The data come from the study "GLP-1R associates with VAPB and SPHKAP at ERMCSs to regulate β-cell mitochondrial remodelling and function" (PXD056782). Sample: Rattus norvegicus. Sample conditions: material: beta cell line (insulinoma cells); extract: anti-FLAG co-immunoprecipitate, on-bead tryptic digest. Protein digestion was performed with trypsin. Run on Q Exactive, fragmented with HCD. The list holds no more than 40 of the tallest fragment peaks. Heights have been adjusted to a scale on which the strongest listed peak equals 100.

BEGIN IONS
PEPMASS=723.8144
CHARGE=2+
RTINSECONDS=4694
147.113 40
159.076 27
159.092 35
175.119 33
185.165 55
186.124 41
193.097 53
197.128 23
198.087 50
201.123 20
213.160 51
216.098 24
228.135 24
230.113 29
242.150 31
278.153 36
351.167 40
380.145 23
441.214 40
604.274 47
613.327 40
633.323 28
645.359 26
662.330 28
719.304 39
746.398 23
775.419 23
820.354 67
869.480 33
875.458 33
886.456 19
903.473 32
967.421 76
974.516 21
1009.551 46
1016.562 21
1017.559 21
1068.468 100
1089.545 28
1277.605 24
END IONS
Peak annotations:
* 147.113 = y1
* 278.153 = y2
* 441.214 = y3
* 604.274 = y4
* 719.304 = y5
* 820.354 = y6
* 967.421 = y7
* 1068.468 = y8
* 159.076 = b2
* 216.098 = b3
* 198.087 = b3-H2O
* 380.145 = internal TDY
Peptide: ASGYTFTDYYMK
Reliability: 99%
Competing matches: -
Formula: C67H91N13O21S
Calculated monoisotopic mass: 1445.6173 Da
Share of listed intensity explained: 39%
Cleavages seen: 10 of 11
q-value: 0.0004